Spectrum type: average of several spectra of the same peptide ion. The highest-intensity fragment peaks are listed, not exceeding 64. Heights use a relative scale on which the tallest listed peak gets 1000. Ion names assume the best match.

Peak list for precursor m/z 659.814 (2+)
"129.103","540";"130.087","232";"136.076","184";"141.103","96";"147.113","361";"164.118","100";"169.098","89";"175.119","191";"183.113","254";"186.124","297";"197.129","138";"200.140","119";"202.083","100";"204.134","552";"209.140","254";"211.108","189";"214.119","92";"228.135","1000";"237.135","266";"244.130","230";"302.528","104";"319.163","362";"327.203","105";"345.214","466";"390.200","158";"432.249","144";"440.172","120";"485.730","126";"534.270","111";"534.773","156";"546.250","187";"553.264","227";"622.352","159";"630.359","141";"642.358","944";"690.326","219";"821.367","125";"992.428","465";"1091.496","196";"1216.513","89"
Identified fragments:
129.103 y1-H2O
130.087 y1-NH3
136.076 immonium Y
147.113 y1
186.124 y2-H2O
200.140 a2
204.134 y2
211.108 b2-NH3
214.119 NV internal
228.135 b2
319.163 y3
327.203 b3
390.200 y4
440.172 GNMH internal
546.250 y10(2+)
553.264 y5
690.326 y6
821.367 y7
992.428 y9
1091.496 y10
Candidate peptides:
#1 INVGNMHYAN[+0.9840]GK (prob. 99%)
Modifications: deamidation on N10
Chemical formula: C56H87N17O18S
Calculated mass: 1317.6136 Da
Cleavages seen: 9 of 11

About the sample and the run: The sample is from Escherichia coli. Precursors were fragmented using HCD.